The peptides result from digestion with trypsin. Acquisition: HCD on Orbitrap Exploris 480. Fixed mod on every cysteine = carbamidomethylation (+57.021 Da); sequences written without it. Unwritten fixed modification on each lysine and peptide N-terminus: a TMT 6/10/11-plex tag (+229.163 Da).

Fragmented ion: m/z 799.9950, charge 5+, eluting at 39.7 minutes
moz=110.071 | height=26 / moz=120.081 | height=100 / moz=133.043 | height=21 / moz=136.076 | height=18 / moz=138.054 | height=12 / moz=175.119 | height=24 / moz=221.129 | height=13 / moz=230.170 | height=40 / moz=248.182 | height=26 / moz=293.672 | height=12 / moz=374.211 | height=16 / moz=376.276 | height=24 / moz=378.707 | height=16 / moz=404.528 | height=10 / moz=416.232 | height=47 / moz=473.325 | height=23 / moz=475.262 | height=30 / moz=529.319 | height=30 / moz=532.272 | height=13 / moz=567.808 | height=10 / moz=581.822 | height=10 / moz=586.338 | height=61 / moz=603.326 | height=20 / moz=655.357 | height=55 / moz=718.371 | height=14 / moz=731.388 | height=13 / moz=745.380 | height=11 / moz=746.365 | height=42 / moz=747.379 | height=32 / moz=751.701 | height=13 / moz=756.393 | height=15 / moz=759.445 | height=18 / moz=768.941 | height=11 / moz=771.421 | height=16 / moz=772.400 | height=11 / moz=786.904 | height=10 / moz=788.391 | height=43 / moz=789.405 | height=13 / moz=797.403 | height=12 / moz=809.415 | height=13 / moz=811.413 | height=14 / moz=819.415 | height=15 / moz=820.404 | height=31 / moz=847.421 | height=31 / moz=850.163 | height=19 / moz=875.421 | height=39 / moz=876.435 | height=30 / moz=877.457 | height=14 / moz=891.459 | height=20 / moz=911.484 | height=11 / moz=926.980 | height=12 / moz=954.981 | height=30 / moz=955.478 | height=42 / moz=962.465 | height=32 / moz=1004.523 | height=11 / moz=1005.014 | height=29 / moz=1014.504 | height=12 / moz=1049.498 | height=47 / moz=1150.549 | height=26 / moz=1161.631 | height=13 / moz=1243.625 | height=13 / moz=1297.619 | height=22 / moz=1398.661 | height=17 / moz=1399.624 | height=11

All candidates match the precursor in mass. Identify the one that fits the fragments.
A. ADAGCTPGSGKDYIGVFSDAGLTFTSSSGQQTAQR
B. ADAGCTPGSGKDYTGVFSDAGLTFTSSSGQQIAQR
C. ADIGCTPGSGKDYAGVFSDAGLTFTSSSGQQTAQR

Answer: C (ADIGCTPGSGKDYAGVFSDAGLTFTSSSGQQTAQR).

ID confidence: confident, 99%
Fragment annotation: {"120.081": "immonium F", "586.338": "b4", "1049.498": "y10", "416.232": "b2", "788.391": "y7", "955.478": "b15 2+ isotope", "746.365": "b5", "230.170": "intact tag", "875.421": "y8", "747.379": "y14-H2O 2+", "962.465": "y9", "820.404": "y16 2+", "847.421": "b6", "529.319": "b3", "954.981": "b15 2+", "475.262": "y4", "1150.549": "y11", "175.119": "y1", "1297.619": "y12", "133.043": "immonium C(cam)", "603.326": "y5", "136.076": "immonium Y", "1398.661": "y13", "771.421": "internal PGSGKD", "374.211": "y3", "718.371": "a5", "811.413": "y16-H2O 2+", "809.415": "b12 2+", "731.388": "y6", "1004.523": "b16 2+"}